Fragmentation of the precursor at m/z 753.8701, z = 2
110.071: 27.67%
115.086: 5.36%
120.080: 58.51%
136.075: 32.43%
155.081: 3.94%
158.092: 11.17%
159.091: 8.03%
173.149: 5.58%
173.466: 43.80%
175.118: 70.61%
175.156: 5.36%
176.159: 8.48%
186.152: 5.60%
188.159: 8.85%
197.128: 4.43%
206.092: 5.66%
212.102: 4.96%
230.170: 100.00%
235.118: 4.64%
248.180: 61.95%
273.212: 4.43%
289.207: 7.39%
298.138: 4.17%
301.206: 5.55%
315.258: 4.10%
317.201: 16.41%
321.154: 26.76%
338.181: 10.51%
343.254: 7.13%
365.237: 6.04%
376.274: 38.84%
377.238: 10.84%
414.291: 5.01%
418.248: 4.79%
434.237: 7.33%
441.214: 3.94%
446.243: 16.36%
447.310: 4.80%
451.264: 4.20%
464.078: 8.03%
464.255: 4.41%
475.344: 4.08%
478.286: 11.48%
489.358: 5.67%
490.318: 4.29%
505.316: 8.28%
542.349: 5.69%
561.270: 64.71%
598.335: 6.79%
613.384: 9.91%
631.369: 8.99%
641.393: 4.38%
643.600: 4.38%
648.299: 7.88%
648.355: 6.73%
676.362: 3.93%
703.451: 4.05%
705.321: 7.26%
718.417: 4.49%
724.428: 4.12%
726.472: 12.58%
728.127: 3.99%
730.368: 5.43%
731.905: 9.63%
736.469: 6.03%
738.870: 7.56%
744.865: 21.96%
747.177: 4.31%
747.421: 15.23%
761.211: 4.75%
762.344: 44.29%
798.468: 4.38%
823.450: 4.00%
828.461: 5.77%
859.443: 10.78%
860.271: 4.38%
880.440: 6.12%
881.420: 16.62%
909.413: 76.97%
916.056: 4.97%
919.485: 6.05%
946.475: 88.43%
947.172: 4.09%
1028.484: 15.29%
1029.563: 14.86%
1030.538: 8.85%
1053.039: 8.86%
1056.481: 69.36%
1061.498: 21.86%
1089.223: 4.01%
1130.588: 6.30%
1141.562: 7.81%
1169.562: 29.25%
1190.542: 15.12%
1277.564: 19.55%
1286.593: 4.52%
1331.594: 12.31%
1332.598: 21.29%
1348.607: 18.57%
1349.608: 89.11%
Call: (tmt)-SEDSGGFFLYR
Chance of being right: 99%
Chemical formula: C66[13C]4H100N15[15N]O21 | Protein: Uncharacterized protein (CTHT_0055470, G0SC08) | Order not shown by the fragments: none
Fragment annotation:
230.170,tag ion
946.475,y8
909.413,b7
175.118,y1
1056.481,b8
561.270,b3
120.080,imm F
762.344,b6
136.075,imm Y
1169.562,b9
321.154,y2-NH3
744.865,parent-H2O++
1061.498,y9
881.420,a7
317.201,b1
446.243,b2
1028.484,a8
1190.542,y10
158.092,y1-NH3
859.443,y7
338.181,y2
648.299,b4
1141.562,a9
289.207,a1
434.237,y3-NH3
705.321,b5
598.335,y4
418.248,a2
451.264,y3

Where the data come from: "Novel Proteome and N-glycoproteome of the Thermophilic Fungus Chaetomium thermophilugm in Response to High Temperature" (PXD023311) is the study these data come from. The sample was prepared from Thermochaetoides thermophila. Conditions of this sample: strain: CGMCC 3.17990; material: mycelium; medium: CCM medium; time: 3 days growth; temperature: 30, 50 and 55 °C mixed in one TMT set; fraction: 17. The proteins had been digested by trypsin. Mass spectrometer Q Exactive Plus, fragmentation HCD.